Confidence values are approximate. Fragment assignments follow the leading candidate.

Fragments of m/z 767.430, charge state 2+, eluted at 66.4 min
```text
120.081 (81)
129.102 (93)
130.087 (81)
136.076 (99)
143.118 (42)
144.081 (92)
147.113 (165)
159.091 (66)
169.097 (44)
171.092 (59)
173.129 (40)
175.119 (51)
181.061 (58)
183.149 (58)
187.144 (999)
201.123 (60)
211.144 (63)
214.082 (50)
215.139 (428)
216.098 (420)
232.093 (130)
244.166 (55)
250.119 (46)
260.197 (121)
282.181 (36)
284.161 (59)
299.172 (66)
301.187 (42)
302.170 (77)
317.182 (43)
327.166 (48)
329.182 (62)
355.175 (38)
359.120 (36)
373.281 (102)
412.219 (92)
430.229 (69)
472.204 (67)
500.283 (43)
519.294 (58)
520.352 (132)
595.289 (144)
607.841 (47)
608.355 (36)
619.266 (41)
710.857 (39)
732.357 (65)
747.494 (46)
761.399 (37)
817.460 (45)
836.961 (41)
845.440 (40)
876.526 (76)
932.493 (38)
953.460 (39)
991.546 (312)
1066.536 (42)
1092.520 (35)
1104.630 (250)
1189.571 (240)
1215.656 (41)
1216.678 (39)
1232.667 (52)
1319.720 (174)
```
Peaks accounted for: 120.081 is imm. F, 129.102 is y1-H2O, 130.087 is y1-NH3, 147.113 is y1, 173.129 is int(LS-CO), 187.144 is a2, 201.123 is int(LS), 215.139 is b2, 216.098 is int(SQ), 260.197 is y2, 284.161 is b3-H2O, 302.170 is b3, 329.182 is int(LSQ), 359.120 is int(DEN), 373.281 is y3, 412.219 is b4-H2O, 430.229 is b4, 472.204 is int(IDEN), 520.352 is y4, 607.841 is y10-H2O 2+, 876.526 is y7, 991.546 is y8, 1104.630 is y9, 1215.656 is y10-NH3, 1319.720 is y11
Best hit: TLSQIDENIFLIK (0.99)
PTMs: none
Formula: C70H116N16O22
Matched intensity: 64%
Bond coverage: 9 of 12
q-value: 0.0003
Protein: Laminin subunit gamma-1 (PSYICH_LOCUS1094, A0A9P0G280)
Organism: Psylliodes chrysocephalus
Precursor neutral mass: 1532.845 Da
Residues whose order the peaks leave open: T1-L2, E7-I9

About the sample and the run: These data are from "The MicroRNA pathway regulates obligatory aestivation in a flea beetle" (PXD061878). Biological source: Psylliodes chrysocephalus. Sample conditions: material: whole body, adult females (pool of 4). Digestion: trypsin. The mass spectrometer used was Q Exactive, with HCD as the fragmentation method.